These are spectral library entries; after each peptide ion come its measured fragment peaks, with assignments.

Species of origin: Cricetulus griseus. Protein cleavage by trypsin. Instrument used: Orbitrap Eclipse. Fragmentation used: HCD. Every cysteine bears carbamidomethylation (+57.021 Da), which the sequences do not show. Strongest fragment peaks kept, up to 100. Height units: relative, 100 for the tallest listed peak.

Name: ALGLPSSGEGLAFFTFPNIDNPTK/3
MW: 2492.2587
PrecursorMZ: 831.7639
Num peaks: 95
157.134 4 a(2)
185.129 7 b(2)
212.103 4 int(PN)
219.113 1 int(AF)
221.129 5 y(4)-H2O^2
231.113 5 int(FT-H2O)
242.150 25 b(3)
248.161 1 y(2)
249.124 2 int(FT)
253.192 1
267.150 2 int(FF-CO)
295.145 2 int(FF)
310.213 1
325.188 2 int(PNI)
327.240 17 a(4)
345.214 8 y(3)
355.235 10 b(4)
378.182 9 int(FFT-H2O)
396.193 2 int(FFT)
440.215 3 int(PNID)
442.230 1 y(4)-NH3
449.219 2
449.736 25 y(8)^2
458.189 4 int(PSSGE)
459.257 9 y(4)
491.764 1
515.211 2 int(PSSGEG)
523.271 8 y(9)^2
527.284 3
532.238 1
537.232 2
547.763 2
554.258 6 int(PNIDN)
574.285 6 y(5)
600.300 3
600.818 1
601.314 1
610.285 2
628.295 6
671.338 2
681.322 3
687.368 5 y(6)
699.332 9
701.330 2
715.871 1
716.369 1
752.359 1
770.371 1
801.411 8 y(7)
812.413 2 b(9)
818.405 1
828.390 2
846.401 6
851.428 1 b(10)-H2O
869.439 6 b(10)
880.454 2 y(8)-H2O
881.440 5 y(8)-NH3
898.464 100 y(8)
940.476 2
954.527 1 a(11)
956.546 2
964.511 2 b(11)-H2O
975.459 1
982.522 8 b(11)
993.469 4
1016.511 1
1025.564 2 a(12)
1028.512 1 y(9)-NH3
1035.548 4 b(12)-H2O
1045.532 23 y(9)
1050.515 1
1053.559 25 b(12)
1061.019 4 y(20)-H2O^2
1061.521 6 y(20)-NH3^2
1070.025 5 y(20)^2
1070.526 7 y(20)^2+i
1076.506 9
1087.542 2
1094.517 4
1129.565 1
1146.580 24 y(10)
1172.632 2 a(13)
1182.615 3 b(13)-H2O
1200.627 14 b(13)
1223.574 2
1275.638 2 y(11)-H2O
1293.648 10 y(11)
1347.695 2 b(14)
1422.709 1 y(12)-H2O
1423.709 1 y(12)-H2O+i
1430.732 6 b(15)-H2O
1440.716 5 y(12)
1448.742 2 b(15)
1493.743 1 y(13)-H2O
1511.754 3 y(13)
Match probability: 99%

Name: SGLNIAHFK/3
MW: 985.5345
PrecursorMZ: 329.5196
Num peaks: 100
98.984 59
101.108 1 Imm-K
110.072 12 Imm-H
117.066 8 a(2)
120.081 4 Imm-F
129.103 28 y(1)-H2O
130.087 14 y(1)-NH3
138.092 2
141.103 6
143.118 27
145.061 5 b(2)
147.113 27 y(1)
155.118 3
156.102 4
157.134 3
171.113 6
172.072 1
174.993 16
175.119 5
176.990 8
181.109 2
183.113 14
184.097 3
185.129 2
185.165 16
186.124 3
187.108 1
192.077 2
197.129 3
199.108 17
200.140 16
201.124 100
204.135 15
209.104 11
211.108 3
213.160 13
215.140 4
218.150 47
223.108 1
225.124 2
227.103 13
228.135 9
229.119 15
237.099 1
240.135 2 b(3)-H2O
243.135 2
252.998 2
256.130 2
257.140 5
265.155 2
266.114 1
273.157 1
276.171 2 y(2)-H2O
277.190 2
282.182 2
283.141 6
284.125 2
284.198 3
285.135 8
285.156 4
294.182 12 y(2)
299.172 1
301.152 8
303.146 2
312.193 3
313.177 1
318.178 15
322.188 6
331.235 21
339.167 3
340.188 3
350.183 2
356.173 7
372.189 1 b(4)
396.189 1
396.225 2
408.236 2
413.232 1 y(7)-NH3^2
414.236 4
419.205 2
430.303 33
431.239 7 y(3)
431.263 9
436.231 5
459.313 2
467.241 2
469.256 1
502.278 15 y(4)
512.262 2
525.268 3
542.295 8
543.388 1
555.305 1
560.305 18
583.300 2
615.363 6 y(5)
625.347 3
712.379 3 y(6)-NH3
729.405 9 y(6)
740.375 2
Match probability: 99%

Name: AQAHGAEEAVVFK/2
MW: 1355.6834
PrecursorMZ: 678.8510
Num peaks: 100
120.081 12 Imm-F
129.102 14 y(1)-H2O
130.086 8 y(1)-NH3
147.113 22 y(1)
173.092 3 int(AE-CO)
181.109 5 int(AH-CO)
183.077 7 b(2)-NH3
192.077 1
195.088 1 int(HG)
200.103 19 b(2)
201.087 4 int(AE)
209.104 8 int(AH)
217.130 3
219.150 2
246.182 3
266.125 2 int(AHG)
271.141 7 b(3)
276.171 6 y(2)-H2O
294.182 50 y(2)
337.163 2 int(QAH)
363.178 2
365.158 2
380.205 12 a(4)
393.250 19 y(3)
397.676 3 b(8)^2
408.200 16 b(4)
419.197 2
433.194 12 b(9)^2
437.226 1 a(5)
455.734 2
458.189 2
465.221 6 b(5)
468.731 2
482.729 8 b(10)^2
490.770 1
491.270 3
492.319 4 y(4)
505.269 3
508.264 2 a(6)
529.294 4
529.795 13
532.263 2 b(11)^2
534.781 1 y(10)-H2O^2
536.259 7 b(6)
543.784 49 y(10)^2
557.258 5
561.784 8
563.356 5 y(5)
569.316 3
570.298 1 y(11)-H2O^2
571.347 2
572.349 2
577.319 5
577.821 21
578.321 100
579.304 28 y(11)^2
584.294 2
595.248 3
613.839 2
634.326 3 y(12)-H2O^2
634.821 5 y(12)-NH3^2
643.331 4 y(12)^2
648.817 3
656.327 3
661.331 9
665.301 7 b(7)
666.291 3
669.356 10
692.399 4 y(6)
694.317 5
765.355 5
793.385 6
794.344 10 b(8)
821.441 6 y(7)
829.485 1
837.385 2 a(9)
847.372 2 b(9)-H2O
864.422 5
865.381 34 b(9)
892.478 7 y(8)
909.458 1
910.459 2
912.469 1
936.454 5 a(10)
940.452 2
946.439 2 b(10)-H2O
949.500 43 y(9)
961.528 2
964.449 50 b(10)
1009.529 3
1011.489 2
1035.523 3 a(11)
1045.506 2 b(11)-H2O
1057.579 5
1058.580 13
1063.517 35 b(11)
1086.559 15 y(10)
1155.634 3
1157.596 14 y(11)
1210.586 7 b(12)
Match probability: 99%